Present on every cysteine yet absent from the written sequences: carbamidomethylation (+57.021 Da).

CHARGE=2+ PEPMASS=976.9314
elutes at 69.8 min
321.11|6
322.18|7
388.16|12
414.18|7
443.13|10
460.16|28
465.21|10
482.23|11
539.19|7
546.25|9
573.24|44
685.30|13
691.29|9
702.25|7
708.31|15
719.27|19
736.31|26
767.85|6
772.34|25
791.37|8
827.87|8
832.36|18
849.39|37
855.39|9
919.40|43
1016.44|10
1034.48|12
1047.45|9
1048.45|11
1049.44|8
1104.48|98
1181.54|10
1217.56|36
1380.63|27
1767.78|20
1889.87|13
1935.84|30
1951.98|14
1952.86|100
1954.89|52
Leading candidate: NANCIYLGQFSDTM[+15.9949]FR
Estimated confidence: near certain, 99%
Next best: none
Calculated mass: 1951.8557 Da
Explained intensity: 75%
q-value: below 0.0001
Residues the ladder does not order: N1-A2, N3-C4, D12-M14, F15-R16
Explained peaks: 322.18: y2 | 685.30: y5 | 772.34: y6 | 919.40: y7 | 1047.45: y8 | 1104.48: y9 | 1217.56: y10 | 1380.63: y11 | 1767.78: y14 | 460.16: b4 | 573.24: b5 | 736.31: b6 | 849.39: b7 | 1034.48: b9 | 1181.54: b10 | 855.39: y7-CH4SO | 443.13: b4-NH3 | 719.27: b6-NH3 | 832.36: b7-NH3 | 708.31: a6 | 1952.86: p | 388.16: internal NCI | 1048.45: y8 M+1

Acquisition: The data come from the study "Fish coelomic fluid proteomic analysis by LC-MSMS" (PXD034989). Digestion: trypsin. These spectra were measured on timsTOF Pro.